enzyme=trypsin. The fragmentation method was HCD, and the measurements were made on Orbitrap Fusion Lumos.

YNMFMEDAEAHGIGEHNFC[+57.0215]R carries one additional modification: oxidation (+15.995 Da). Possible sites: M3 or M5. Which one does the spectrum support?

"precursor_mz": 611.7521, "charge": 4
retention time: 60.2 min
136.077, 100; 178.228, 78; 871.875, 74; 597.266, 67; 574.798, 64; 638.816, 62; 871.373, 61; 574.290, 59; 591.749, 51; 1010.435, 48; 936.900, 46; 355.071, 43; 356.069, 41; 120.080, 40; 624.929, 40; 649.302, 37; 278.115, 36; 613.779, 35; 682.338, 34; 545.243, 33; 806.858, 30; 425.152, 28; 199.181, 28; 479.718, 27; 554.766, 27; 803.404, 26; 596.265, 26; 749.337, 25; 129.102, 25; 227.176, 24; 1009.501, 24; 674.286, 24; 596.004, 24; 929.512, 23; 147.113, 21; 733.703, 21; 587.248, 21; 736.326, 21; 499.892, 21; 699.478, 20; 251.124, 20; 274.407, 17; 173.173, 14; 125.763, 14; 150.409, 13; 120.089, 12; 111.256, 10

A modification at M3 accounts for y16+++ at 624.929, y16++ at 936.900 and y17++ at 1010.435, whereas one at M5 does not. The modified residue is M3: YNM[+15.9949]FMEDAEAHGIGEHNFC[+57.0215]R.

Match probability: 98%
Peaks accounted for: 120.08 [imm F], 136.08 [imm Y], 278.12 [b2+], 425.15 [b3+], 499.89 [y13+++], 545.24 [y9++], 596.27 [y4+], 613.78 [y10++], 624.93 [y16+++], 649.30 [y11++], 749.34 [y13++], 806.86 [y14++], 871.37 [y15++], 871.88 [y15++ isotope], 936.90 [y16++], 1010.44 [y17++]